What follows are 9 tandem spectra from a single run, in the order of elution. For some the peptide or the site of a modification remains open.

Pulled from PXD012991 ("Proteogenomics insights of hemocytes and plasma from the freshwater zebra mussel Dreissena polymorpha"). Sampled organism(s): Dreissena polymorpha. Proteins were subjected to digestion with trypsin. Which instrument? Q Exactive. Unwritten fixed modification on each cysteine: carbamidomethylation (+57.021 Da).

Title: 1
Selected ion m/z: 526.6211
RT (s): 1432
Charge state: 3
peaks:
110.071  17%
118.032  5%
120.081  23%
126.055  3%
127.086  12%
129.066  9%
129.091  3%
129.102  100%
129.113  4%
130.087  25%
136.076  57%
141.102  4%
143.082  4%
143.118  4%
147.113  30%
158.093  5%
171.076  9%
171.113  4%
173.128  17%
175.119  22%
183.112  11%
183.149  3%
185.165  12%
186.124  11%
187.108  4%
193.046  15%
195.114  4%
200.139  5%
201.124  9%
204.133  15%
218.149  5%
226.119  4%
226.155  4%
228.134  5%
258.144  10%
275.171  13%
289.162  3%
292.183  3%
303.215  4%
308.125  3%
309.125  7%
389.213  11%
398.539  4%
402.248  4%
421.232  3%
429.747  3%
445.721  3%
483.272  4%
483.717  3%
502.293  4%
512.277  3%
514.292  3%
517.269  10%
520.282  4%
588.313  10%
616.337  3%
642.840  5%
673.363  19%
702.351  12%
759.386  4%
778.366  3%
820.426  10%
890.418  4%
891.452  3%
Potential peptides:
1) ESGKKVQFGNINAGK selected as M+1	confident, 99%
Ions assigned: 120.081 [imm(F)], 129.102 [y1-H2O], 130.087 [y1-NH3], 147.113 [y1], 186.124 [y2-H2O], 187.108 [y2-NH3], 195.114 [y4++], 204.133 [y2], 258.144 [y3-NH3], 275.171 [y3], 389.213 [y4], 483.272 [y14+++], 502.293 [y5], 512.277 [b5-H2O], 520.282 [p-H2O+++], 616.337 [y6], 642.840 [b12-H2O++], 673.363 [y7], 820.426 [y8]

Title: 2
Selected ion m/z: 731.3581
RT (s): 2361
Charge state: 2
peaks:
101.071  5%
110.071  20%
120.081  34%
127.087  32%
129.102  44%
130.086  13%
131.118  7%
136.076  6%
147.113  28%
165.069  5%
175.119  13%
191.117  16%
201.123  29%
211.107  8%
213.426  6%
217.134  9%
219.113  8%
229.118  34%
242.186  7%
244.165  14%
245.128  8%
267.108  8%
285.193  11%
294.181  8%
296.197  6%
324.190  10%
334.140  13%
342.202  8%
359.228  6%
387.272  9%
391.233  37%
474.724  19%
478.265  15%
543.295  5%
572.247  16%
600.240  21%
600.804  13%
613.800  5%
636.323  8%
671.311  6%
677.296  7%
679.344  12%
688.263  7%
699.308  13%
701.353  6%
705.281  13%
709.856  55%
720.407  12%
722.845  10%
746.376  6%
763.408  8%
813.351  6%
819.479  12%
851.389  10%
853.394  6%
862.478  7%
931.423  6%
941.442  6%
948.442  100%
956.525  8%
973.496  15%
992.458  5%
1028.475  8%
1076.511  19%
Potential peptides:
1) FADEHVNK(carb)SPFK	fairly confident, 90%
Ions assigned: 110.071 [imm(H)], 120.081 [imm(F)], 129.102 [y1-H2O], 130.086 [y1-NH3], 147.113 [y1], 191.117 [a2], 219.113 [b2], 294.181 [y2], 334.140 [b3], 391.233 [y3], 478.265 [y4], 572.247 [a5], 600.240 [b5], 671.311 [a6], 699.308 [b6], 722.845 [p-NH3++], 746.376 [y6-NH3], 763.408 [y6], 813.351 [b7], 862.478 [y7]

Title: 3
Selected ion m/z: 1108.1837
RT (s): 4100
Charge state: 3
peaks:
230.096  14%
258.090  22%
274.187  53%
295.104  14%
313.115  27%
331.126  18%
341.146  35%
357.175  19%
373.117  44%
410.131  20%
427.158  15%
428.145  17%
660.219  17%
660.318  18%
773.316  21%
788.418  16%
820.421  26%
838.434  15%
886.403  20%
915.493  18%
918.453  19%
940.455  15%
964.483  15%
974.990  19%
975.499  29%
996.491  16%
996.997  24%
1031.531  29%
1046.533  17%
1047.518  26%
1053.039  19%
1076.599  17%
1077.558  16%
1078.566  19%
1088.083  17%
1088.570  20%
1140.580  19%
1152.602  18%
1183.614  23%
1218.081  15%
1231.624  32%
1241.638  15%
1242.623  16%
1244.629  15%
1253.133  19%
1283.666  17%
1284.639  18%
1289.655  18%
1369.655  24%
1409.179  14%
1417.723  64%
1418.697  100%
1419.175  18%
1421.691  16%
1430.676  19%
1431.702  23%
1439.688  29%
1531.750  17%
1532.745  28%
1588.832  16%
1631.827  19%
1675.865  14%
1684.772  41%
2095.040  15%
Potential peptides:
1) GGSENPCDGTEIILCSPIHTHM(ox)HWK(fo)FVR	doubtful, 25%
2) other	leaning, 75%
Ions assigned: 274.187 [y2], 313.115 [b4-H2O], 331.126 [b4], 427.158 [b5-H2O], 428.145 [b5-NH3], 940.455 [y14++], 996.997 [y15++], 1047.518 [y7], 1244.629 [y20-H2O++], 1430.676 [y23-H2O++], 1439.688 [y23++]

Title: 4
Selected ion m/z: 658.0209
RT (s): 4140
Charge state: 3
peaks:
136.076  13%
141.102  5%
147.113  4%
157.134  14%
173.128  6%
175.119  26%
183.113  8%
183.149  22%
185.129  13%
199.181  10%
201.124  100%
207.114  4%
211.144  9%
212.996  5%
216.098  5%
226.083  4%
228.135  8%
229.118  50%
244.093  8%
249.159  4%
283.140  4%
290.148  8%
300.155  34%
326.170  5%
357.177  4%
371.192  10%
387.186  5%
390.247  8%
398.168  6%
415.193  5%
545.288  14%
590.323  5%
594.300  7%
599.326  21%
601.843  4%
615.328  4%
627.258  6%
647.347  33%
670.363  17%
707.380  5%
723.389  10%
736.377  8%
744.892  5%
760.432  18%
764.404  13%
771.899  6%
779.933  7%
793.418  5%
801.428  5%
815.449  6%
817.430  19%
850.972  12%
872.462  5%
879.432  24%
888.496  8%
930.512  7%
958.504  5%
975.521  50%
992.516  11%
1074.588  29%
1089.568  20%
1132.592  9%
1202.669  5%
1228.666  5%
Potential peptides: unknown

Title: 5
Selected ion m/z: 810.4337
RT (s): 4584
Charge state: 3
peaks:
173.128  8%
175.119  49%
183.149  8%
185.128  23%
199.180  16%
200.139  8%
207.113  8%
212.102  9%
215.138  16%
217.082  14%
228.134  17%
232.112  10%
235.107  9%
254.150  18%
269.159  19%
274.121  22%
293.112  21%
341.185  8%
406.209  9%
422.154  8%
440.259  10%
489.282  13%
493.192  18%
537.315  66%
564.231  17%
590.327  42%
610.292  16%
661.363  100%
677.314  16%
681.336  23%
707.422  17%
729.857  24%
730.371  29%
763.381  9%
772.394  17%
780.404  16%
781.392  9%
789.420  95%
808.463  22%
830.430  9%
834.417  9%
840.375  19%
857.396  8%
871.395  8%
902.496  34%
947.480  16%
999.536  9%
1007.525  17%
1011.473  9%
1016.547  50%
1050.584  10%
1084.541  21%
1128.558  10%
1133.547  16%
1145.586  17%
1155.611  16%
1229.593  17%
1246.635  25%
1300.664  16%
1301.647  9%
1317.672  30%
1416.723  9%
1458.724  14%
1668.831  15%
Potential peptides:
1) IIQAAYVPLPNYHALFPESQR selected as M+2	tentative, 50%
2) AM(ox)TKDNNLLGRFELTGIPPAPR selected as M+2	doubtful, 25%
3) other	doubtful, 25%
Ions assigned for the first candidate: 175.119 [y1], 199.180 [a2], 681.336 [y11++], 729.857 [y12++], 763.381 [y6], 947.480 [y8], 1084.541 [y9], 1229.593 [y10-H2O], 1458.724 [y12], 1668.831 [y14]

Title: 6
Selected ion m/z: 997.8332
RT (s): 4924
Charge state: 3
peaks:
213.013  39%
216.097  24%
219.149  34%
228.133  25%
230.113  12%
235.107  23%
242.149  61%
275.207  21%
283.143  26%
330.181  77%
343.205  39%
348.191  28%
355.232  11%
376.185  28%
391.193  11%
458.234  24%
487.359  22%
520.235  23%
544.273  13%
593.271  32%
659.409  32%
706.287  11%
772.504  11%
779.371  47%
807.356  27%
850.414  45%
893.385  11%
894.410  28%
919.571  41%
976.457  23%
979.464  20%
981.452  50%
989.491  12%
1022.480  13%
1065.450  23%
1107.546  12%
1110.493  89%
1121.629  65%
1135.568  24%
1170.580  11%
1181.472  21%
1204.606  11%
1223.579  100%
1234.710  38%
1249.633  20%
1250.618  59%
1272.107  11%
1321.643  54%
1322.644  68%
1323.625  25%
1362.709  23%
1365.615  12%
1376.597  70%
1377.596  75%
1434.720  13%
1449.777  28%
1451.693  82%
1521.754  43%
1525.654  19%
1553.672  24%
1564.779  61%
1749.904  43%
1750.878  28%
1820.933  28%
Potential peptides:
1) LSFVNTDTQYAGQDSQISDFLGDVLKK selected as M+2	fairly confident, 90%
Ions assigned: 275.207 [y2], 330.181 [b3-H2O], 348.191 [b3], 376.185 [internal DFL], 487.359 [y4], 544.273 [b5-NH3], 659.409 [y6], 772.504 [y7], 919.571 [y8], 1121.629 [y10], 1223.579 [b11-NH3], 1234.710 [y11], 1272.107 [y23++], 1321.643 [y24++], 1449.777 [y13], 1749.904 [y16], 1820.933 [y17]

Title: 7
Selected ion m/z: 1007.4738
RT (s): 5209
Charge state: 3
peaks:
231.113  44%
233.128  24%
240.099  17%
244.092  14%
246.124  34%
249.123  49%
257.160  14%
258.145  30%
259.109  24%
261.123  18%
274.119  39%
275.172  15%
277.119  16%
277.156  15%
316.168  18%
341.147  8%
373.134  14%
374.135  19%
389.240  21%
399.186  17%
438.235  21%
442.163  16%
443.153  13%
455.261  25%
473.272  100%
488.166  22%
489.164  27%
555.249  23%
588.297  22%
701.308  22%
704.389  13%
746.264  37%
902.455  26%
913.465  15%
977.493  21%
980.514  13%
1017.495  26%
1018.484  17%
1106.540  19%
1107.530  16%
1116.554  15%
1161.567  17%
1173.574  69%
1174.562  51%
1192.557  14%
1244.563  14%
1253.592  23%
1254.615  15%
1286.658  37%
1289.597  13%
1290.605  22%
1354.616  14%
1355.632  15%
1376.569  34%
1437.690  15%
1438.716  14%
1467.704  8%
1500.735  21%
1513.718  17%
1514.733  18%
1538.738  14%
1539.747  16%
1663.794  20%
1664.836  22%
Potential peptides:
1) EFDDQEMLALYYDVIGVDKADDPTQK selected as M+2	fairly confident, 90%
Ions assigned: 249.123 [a2], 257.160 [y2-H2O], 258.145 [y2-NH3], 259.109 [b2-H2O], 275.172 [y2], 277.119 [b2], 316.168 [internal MLA], 373.134 [internal DQE], 374.135 [b3-H2O], 442.163 [internal YYD], 455.261 [y4-H2O], 473.272 [y4], 488.166 [internal DDQE], 489.164 [b4-H2O], 555.249 [internal LYYD], 588.297 [y5], 746.264 [b6-H2O], 902.455 [y8], 1017.495 [y9], 1116.554 [y10], 1173.574 [y11], 1286.658 [y12], 1500.735 [y14], 1663.794 [y15]

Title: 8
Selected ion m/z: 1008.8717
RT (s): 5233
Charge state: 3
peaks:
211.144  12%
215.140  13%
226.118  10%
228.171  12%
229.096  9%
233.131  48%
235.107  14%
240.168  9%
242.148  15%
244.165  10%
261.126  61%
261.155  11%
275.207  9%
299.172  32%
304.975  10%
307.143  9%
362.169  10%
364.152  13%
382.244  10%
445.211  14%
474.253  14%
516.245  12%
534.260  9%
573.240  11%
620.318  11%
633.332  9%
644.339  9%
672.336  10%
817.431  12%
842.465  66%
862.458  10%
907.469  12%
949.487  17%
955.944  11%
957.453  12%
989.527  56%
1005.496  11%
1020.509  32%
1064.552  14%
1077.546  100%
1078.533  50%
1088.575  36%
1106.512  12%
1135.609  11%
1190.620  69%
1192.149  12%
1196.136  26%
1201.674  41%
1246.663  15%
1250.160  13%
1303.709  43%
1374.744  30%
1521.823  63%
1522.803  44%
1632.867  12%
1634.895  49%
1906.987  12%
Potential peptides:
1) M(ox)LTTAVGVNSQTGIIFALLGASLEESEKK selected as M+1	confident, 99%
Ions assigned: 215.140 [internal LT], 233.131 [a2], 242.148 [internal LGA], 261.126 [b2], 275.207 [y2], 362.169 [b3], 445.211 [b4-H2O], 474.253 [y4-NH3], 516.245 [b5-H2O], 534.260 [b5], 620.318 [y5], 633.332 [b6], 672.336 [b7-H2O], 862.458 [y7], 949.487 [y8], 1020.509 [y9], 1077.546 [y10], 1190.620 [y11], 1196.136 [y23++], 1303.709 [y12], 1374.744 [y13], 1521.823 [y14], 1634.895 [y15]

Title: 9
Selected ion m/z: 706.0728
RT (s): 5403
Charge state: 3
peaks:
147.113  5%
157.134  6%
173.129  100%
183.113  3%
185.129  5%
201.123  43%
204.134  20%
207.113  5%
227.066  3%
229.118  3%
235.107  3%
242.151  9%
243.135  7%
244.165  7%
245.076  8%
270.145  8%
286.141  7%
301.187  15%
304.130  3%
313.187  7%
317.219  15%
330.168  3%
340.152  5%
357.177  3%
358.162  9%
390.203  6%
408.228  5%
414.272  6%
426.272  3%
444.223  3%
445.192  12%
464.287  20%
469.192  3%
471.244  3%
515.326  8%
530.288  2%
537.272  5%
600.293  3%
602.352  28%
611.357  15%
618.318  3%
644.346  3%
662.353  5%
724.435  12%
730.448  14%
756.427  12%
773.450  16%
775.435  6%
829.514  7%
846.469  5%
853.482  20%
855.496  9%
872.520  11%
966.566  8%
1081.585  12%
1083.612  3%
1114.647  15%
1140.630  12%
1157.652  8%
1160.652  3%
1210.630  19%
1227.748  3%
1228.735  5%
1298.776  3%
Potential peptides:
1) LSSFVGAIAIGDLVK(carb)STLGPK	fairly confident, 90%
Ions assigned: 147.113 [y1], 157.134 [internal AI-CO], 173.129 [a2], 183.113 [b2-H2O], 185.129 [internal AI], 201.123 [b2], 207.113 [internal SF-CO], 229.118 [internal DL], 235.107 [internal SF], 242.151 [internal GAI], 244.165 [y2], 270.145 [b3-H2O], 286.141 [internal IGD], 301.187 [y3], 313.187 [internal GAIA], 357.177 [internal AIGD], 414.272 [y4], 602.352 [y6], 644.346 [b7-H2O], 662.353 [b7], 756.427 [y7-NH3], 773.450 [y7], 775.435 [b8], 846.469 [b9], 855.496 [y8-NH3], 872.520 [y8], 1083.612 [y10-NH3], 1140.630 [y11-NH3], 1157.652 [y11]